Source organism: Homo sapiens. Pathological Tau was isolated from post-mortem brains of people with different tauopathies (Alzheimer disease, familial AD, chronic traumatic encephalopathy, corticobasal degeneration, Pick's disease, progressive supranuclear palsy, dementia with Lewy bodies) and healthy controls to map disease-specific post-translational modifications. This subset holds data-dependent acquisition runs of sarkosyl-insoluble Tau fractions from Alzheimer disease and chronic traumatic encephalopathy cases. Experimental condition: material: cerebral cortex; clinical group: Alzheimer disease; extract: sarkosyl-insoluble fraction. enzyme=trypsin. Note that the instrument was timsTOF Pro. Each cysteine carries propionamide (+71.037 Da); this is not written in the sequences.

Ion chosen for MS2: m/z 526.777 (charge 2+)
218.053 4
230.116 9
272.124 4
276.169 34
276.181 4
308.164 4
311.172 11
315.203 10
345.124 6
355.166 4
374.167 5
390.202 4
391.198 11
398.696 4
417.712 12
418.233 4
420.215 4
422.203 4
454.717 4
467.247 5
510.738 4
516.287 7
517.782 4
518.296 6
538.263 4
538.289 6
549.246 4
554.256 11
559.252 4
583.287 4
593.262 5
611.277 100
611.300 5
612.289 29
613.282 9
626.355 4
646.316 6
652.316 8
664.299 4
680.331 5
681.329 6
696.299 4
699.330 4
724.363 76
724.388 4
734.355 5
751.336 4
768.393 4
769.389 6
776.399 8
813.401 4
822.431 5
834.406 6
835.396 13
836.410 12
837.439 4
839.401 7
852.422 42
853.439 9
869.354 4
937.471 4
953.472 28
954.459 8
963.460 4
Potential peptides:
  VTQLGYDTR (almost certain)
Mods: none; Theoretical neutral mass: 1051.5298 Da; Bonds covered: 7 of 8; Protein match: ATP-dependent 6-phosphofructokinase, platelet type (PFKP, Q01813); Position in protein: 293-301; Species: Homo sapiens; Stretches of unproven order: T8-R9
Assigned peaks: 230.116 -> internal TQ | 276.169 -> y2 | 311.172 -> b3-H2O | 374.167 -> y3-NH3 | 391.198 -> y3 | 417.712 -> y7-H2O^2 | 554.256 -> y4 | 593.262 -> y5-H2O | 611.277 -> y5 | 724.363 -> y6 | 834.406 -> y7-H2O | 835.396 -> y7-NH3 | 852.422 -> y7 | 953.472 -> y8